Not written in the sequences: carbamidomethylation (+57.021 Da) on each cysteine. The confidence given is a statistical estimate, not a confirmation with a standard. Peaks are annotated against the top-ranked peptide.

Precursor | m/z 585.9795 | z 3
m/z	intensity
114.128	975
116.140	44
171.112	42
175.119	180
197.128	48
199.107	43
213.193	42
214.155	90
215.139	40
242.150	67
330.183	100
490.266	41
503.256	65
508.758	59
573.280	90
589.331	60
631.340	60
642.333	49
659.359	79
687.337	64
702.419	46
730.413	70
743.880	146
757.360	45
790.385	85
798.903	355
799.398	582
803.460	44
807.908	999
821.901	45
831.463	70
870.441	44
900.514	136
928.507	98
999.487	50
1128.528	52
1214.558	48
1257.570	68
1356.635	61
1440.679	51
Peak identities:
- 114.128: a1
- 175.119: y1
- 214.155: int(QL-CO)
- 242.150: int(QL)
- 330.183: y5^2
- 503.256: y4
- 508.758: y8^2
- 573.280: y9^2
- 642.333: y5-NH3
- 659.359: y5
- 687.337: y11^2
- 743.880: y12^2
- 757.360: y6-NH3
- 798.903: y13-H2O^2
- 799.398: y13-NH3^2
- 807.908: y13^2
- 870.441: y7-NH3
- 999.487: y8-NH3
- 1128.528: y9-NH3
- 1257.570: y10-NH3
- 1356.635: y11-NH3
Match: (+28.03)-IQLVEEELDRAQER
Confidence: 0.90
Mods: dimethylation on the N-terminus | Elemental formula: C74H126N22O27 | Theoretical neutral mass: 1754.9163 Da | Share of listed intensity explained: 79% | Cleavages seen: 8 of 13 | Residues the ladder does not order: V4-E5, E7-D9, A11-E13

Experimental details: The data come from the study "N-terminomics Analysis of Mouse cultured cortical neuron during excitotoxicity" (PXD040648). The biological material was derived from Mus musculus. Recorded for this sample: strain: C57BL/6; material: primary cortical neurons (embryonic, 7 days in vitro); medium: neurobasal medium with B27; extract: N-terminal peptide enrichment (TAILS); fraction: fraction 2. enzyme=trypsin. Which instrument and fragmentation? LTQ Orbitrap and HCD.